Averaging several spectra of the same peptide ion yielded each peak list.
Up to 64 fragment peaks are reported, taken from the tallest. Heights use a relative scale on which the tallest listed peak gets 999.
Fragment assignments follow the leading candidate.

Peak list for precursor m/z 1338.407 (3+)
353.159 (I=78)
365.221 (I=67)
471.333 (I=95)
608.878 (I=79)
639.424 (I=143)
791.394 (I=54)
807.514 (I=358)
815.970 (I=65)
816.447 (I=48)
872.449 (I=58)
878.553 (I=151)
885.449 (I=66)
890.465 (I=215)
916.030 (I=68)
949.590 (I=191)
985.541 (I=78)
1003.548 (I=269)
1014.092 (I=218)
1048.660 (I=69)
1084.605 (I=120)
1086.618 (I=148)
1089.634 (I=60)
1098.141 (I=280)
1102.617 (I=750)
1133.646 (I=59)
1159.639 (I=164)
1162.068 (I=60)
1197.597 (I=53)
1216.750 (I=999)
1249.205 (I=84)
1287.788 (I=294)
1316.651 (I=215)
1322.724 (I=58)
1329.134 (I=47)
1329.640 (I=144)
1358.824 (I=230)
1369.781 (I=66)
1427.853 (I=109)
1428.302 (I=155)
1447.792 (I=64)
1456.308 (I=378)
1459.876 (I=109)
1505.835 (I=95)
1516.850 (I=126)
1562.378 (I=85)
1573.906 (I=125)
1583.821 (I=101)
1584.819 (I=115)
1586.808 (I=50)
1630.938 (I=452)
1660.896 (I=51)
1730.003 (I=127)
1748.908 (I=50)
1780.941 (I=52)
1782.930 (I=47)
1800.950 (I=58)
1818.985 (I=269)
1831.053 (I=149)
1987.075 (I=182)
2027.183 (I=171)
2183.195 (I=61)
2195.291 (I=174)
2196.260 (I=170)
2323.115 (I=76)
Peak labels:
| m/z | ion |
|---|---|
| 471.333 | y4 |
| 639.424 | y6 |
| 807.514 | y8 |
| 878.553 | y9 |
| 949.590 | y10 |
| 1048.660 | y11 |
| 1216.750 | y13 |
| 608.878 | y13^2+ |
| 1287.788 | y14 |
| 1358.824 | y15 |
| 1459.876 | y16 |
| 1630.938 | y18 |
| 815.970 | y18^2+ |
| 1730.003 | y19 |
| 1831.053 | y20 |
| 916.030 | y20^2+ |
| 2027.183 | y22 |
| 1014.092 | y22^2+ |
| 2195.291 | y24 |
| 1098.141 | y24^2+ |
| 1133.646 | y25^2+ |
| 1249.205 | y28^2+ |
| 1322.724 | y29^2+ |
| 1456.308 | y32^2+ |
| 1505.835 | y33^2+ |
| 1562.378 | y34^2+ |
| 791.394 | b8 |
| 890.465 | b9 |
| 1003.548 | b10 |
| 1102.617 | b11 |
| 1159.639 | b12 |
| 1369.781 | b14 |
| 1516.850 | b15 |
| 1660.896 | b17 |
| 1818.985 | b19 |
| 1987.075 | b21 |
| 2183.195 | b23 |
| 1447.792 | b31^2+ |
| 1089.634 | y24-NH3^2+ |
| 872.449 | b9-H2O |
| 985.541 | b10-H2O |
| 1084.605 | b11-H2O |
| 1800.950 | b19-H2O |
| 365.221 | int(PAPV) |
| 2196.260 | y24 isotope |
Top candidate: VKTNSSSSVLVGPLFGSSAPAPVTVGNTAAPAVAAPAPAPVKK (high, 99%)
Theoretical neutral mass: 4012.1997 Da
Intensity explained: 82%
Bonds covered: 25 of 42
From protein: Maltose operon periplasmic protein (malM, P03841)
Residues: 209-251

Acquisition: The sample is from Escherichia coli. The fragments were produced by HCD.